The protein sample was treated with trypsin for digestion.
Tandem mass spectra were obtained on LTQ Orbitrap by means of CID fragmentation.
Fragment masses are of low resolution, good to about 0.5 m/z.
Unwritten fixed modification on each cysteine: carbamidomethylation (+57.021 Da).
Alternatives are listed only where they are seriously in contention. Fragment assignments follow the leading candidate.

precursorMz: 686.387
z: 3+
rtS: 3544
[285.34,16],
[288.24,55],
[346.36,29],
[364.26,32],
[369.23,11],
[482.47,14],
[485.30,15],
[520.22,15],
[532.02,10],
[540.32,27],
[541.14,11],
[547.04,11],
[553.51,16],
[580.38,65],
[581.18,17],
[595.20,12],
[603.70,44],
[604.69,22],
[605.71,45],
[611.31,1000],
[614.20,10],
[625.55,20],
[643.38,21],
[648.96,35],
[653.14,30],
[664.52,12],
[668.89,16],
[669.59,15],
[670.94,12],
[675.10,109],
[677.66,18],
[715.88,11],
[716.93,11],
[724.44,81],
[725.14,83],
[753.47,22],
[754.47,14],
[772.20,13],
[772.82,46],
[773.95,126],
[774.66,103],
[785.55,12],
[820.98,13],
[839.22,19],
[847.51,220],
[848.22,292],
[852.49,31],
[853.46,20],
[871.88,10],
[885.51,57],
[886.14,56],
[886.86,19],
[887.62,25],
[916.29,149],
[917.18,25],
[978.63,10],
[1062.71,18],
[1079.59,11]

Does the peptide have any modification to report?
No, none.

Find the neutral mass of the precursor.
First m/z − 1.00728, then × 3: 2056.139 Da.

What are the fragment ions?
y2 288.24
b3-H2O 346.36
b3 364.26
y9++ 540.32
b10++ 603.70
y15+++ 611.31
y5 625.55
y16+++ 648.96
b11++ 653.14
y12++ 724.44
y6 753.47
y13++ 773.95
y14++ 847.51
y7 852.49
y7 isotope 853.46
b15++ 885.51
y15++ 916.29

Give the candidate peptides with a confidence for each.
#1 LIHFVPRDNIVQHAELR | firm